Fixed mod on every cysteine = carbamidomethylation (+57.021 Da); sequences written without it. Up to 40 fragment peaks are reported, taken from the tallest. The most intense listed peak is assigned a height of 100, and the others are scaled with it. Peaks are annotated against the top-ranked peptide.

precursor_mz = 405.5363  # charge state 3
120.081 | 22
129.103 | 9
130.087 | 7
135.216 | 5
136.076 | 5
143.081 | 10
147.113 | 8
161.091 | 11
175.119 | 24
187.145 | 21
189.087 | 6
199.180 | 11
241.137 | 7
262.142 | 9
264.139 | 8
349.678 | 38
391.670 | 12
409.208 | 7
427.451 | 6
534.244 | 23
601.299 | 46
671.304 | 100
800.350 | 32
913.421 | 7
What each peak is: 161.091 a(2), 175.119 y(1), 189.087 b(2), 391.670 y(6)-H2O(2+), 534.244 y(4), 671.304 y(5), 800.350 y(6), 913.421 y(7)
Best candidate: STIIEHNMNR [near certain, 99%]
Mods: none; Formula: C49H83N17O17S; Share of listed intensity explained: 50%; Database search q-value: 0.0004; Order not fixed by the main ion series: S1-T2, N7-N9

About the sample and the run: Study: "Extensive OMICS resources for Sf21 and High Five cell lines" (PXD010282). Organisms in this study: Spodoptera frugiperda and Trichoplusia ni. Conditions of this sample: strain: High Five; material: cells; extract: tryptic peptides, high pH reversed-phase prefractionated; method: MaxQuant Andromeda peak list, HCD FTMS. Proteins were digested with trypsin. The peak lists were processed by MaxQuant, which moves fragments of known charge to their 1+ m/z.